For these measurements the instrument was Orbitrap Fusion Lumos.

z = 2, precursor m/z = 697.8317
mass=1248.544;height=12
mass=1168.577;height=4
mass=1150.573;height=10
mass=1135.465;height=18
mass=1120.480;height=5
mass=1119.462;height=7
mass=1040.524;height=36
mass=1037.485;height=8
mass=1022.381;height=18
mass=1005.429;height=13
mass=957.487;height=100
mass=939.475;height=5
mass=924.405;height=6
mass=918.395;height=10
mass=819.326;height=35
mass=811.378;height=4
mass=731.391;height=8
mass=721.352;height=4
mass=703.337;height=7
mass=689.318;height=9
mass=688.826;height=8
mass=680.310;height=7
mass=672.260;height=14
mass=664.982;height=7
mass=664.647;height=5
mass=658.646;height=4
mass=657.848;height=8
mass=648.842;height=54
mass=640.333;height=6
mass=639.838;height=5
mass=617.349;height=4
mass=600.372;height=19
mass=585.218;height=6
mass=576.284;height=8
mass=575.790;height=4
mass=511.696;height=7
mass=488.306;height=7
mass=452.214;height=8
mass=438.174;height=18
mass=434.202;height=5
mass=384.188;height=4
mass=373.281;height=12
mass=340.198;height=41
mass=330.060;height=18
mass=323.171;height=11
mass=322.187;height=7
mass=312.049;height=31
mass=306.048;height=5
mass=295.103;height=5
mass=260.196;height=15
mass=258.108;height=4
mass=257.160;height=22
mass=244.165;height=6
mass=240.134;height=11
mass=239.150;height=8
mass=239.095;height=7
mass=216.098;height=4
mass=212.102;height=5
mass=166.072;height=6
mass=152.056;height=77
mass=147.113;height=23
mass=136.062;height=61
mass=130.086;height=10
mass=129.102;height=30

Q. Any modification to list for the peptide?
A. Yes, it has phosphorylation on T3.

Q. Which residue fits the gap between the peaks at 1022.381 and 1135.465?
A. The peaks are 113.084 apart, matching leucine or isoleucine (L/I) with residue mass 113.084.

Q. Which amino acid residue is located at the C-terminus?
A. Lysine (K).

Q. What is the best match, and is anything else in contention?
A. KQT(ph)PENEDLLK 99%

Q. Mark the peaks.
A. 147.113 = y1 | 260.196 = y2 | 373.281 = y3 | 488.306 = y4 | 617.349 = y5 | 731.391 = y6 | 957.487 = y8 | 257.160 = b2 | 438.174 = b3 | 1022.381 = b8 | 511.696 = b8 2+ | 1135.465 = b9 | 1248.544 = b10 | 129.102 = y1-H2O | 130.086 = y1-NH3 | 939.475 = y8-H2O | 1040.524 = y9-H3PO4 | 1120.480 = y9-H2O | 1168.577 = y10-H3PO4 | 239.150 = b2-H2O | 240.134 = b2-NH3 | 340.198 = b3-H3PO4 | 924.405 = b8-H3PO4 | 1037.485 = b9-H3PO4 | 1150.573 = b10-H3PO4 | 575.790 = b10-H3PO4 2+ | 648.842 = prec-H3PO4 2+ | 688.826 = prec-H2O 2+ | 689.318 = prec-NH3 2+ | 585.218 = int(PENED)

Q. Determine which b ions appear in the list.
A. b2, b3, b8, b9 and b10.

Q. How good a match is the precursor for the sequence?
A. Computed m/z 697.8318, giving -0.1 ppm error.

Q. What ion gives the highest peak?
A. m/z 957.487: y8, the last 8 residues (PENEDLLK), charge 1+.